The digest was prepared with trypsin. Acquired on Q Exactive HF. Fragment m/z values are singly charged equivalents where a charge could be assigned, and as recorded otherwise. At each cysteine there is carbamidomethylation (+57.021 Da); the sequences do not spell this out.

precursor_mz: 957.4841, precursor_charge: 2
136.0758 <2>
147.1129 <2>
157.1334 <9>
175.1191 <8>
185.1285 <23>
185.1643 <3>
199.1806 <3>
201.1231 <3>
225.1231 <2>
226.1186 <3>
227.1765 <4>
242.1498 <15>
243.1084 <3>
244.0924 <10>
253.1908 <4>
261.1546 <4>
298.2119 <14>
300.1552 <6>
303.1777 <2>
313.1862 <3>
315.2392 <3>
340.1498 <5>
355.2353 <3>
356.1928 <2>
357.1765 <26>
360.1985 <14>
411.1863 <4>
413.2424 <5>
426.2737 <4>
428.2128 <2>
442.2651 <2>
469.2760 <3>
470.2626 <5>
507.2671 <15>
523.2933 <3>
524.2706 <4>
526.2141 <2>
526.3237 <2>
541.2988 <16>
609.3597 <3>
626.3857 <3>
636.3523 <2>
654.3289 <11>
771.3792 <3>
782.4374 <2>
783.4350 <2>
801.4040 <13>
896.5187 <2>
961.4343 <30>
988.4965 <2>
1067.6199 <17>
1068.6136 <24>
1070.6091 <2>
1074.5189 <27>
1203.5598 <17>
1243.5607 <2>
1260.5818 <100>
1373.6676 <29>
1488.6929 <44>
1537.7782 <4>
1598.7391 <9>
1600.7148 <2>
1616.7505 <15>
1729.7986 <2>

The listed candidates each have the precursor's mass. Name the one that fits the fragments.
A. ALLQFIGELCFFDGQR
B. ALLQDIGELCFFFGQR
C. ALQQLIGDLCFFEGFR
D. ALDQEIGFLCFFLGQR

B, which is ALLQDIGELCFFFGQR. Matched ions (b and y): 8 for A, 17 for B, 4 for C and 6 for D.

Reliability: 99%
Interpreted peaks: a2 = 157.1334; y1 = 175.1191; b2 = 185.1285; internal-LL-CO = 199.1806; internal-LL = 227.1765; internal-LQ = 242.1498; internal-QD = 244.0924; b3 = 298.2119; internal-IGE = 300.1552; y2 = 303.1777; internal-LLQ = 355.2353; internal-LQD = 357.1765; y3 = 360.1985; internal-IGEL = 413.2424; b4 = 426.2737; internal-LLQD = 470.2626; y4 = 507.2671; b5-NH3 = 524.2706; b5 = 541.2988; y5 = 654.3289; y6 = 801.4040; y7 = 961.4343; y8 = 1074.5189; y9 = 1203.5598; y10-NH3 = 1243.5607; y10 = 1260.5818; y11 = 1373.6676; y12 = 1488.6929; y13-H2O = 1598.7391; y13 = 1616.7505